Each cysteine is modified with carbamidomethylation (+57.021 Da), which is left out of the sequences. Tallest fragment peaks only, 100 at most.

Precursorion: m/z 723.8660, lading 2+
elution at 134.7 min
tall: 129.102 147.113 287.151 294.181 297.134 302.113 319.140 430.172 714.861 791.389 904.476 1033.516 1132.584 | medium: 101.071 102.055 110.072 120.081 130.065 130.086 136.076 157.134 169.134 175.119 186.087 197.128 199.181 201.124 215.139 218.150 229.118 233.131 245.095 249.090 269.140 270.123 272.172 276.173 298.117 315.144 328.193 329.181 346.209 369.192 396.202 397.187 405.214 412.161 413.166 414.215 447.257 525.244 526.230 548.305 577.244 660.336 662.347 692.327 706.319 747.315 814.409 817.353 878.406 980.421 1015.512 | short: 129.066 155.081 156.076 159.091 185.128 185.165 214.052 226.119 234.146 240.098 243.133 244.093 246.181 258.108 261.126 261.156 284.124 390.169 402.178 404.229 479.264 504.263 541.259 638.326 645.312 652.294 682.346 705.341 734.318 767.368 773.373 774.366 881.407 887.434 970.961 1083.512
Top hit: QWVELENTTQAK (confident, 99%)
Modifications: none; Calculated mass: 1445.7151 Da; Precursor error: +1.7 ppm; Share of listed intensity explained: 51%; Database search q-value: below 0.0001
Peak annotations:
mz,ion
101.071,a1
102.055,Imm-E
129.102,y1-H2O
130.086,y1-NH3
147.113,y1
159.091,Imm-W
201.124,y2-NH3
215.139,int(EL-CO)
218.150,y2
229.118,int(VE)
243.133,int(EL)
244.093,int(EN)
287.151,a2
297.134,b2-H2O
298.117,b2-NH3
315.144,b2
329.181,y3-NH3
346.209,y3
396.202,y7^2
397.187,b3-NH3
414.215,b3
447.257,y4
525.244,b4-H2O
526.230,b4-NH3
548.305,y5
638.326,b5-H2O
662.347,y6
714.861,precursor-H2O^2
767.368,b6-H2O
773.373,y7-H2O
774.366,y7-NH3
791.389,y7
881.407,b7-H2O
904.476,y8
1015.512,y9-H2O
1033.516,y9
1083.512,b9-H2O
1132.584,y10

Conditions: The origin of the sample is Danio rerio. Digestion enzyme: trypsin. The experiment used Q Exactive as its mass spectrometer.